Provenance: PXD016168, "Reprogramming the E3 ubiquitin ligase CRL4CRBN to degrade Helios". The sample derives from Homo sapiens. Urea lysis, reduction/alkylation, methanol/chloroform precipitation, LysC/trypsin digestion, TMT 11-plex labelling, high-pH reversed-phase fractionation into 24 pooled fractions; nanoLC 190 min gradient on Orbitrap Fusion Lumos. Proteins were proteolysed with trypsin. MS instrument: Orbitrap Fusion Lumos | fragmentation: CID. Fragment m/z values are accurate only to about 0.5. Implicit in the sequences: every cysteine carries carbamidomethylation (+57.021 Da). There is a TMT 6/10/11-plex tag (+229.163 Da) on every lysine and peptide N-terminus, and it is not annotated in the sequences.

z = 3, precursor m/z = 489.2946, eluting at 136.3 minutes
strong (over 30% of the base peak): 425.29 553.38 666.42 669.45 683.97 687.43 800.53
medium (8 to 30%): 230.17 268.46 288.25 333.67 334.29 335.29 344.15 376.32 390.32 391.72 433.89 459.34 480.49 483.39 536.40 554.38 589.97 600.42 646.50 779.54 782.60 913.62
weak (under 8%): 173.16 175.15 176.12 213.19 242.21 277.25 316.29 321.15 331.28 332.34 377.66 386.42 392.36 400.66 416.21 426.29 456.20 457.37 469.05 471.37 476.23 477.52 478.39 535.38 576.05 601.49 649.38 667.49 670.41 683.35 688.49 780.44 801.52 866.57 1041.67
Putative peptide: EGALSLLQHLR
Est. probability: 0.99
Other contenders: none found
Molecular formula: C62[13C]4H113N18[15N]O18
Theoretical neutral mass: 1464.8616 Da
Measured neutral mass: 1464.862 Da
Residues whose order the peaks leave open: E1-G2, A3-L4
What each peak is: y1 at 175.15; y3^2 at 213.19; y4^2 at 277.25; y2 at 288.25; a1 at 331.28; y5^2 at 333.67; b5-H2O^2 at 335.29; b5^2 at 344.15; y6^2 at 390.32; b6-H2O^2 at 391.72; b2 at 416.21; y3 at 425.29; y3 iso1 at 426.29; y7^2 at 433.89; b7^2 at 457.37; a3 at 459.34; precursor-H2O^3 at 483.39; y4-H2O at 535.38; y4-NH3 at 536.40; y4 at 553.38; b9^2 at 589.97; b4 at 600.42; b4 iso1 at 601.49; b10^2 at 646.50; y5-NH3 at 649.38; y5 at 666.42; y5 iso1 at 667.49; b5-H2O at 669.45; b5-H2O iso1 at 670.41; b5 at 687.43; b5 iso1 at 688.49; y6 at 779.54; y6 iso1 at 780.44; b6-H2O at 782.60; b6 at 800.53; b6 iso1 at 801.52; y7 at 866.57; b7 at 913.62; b8 at 1041.67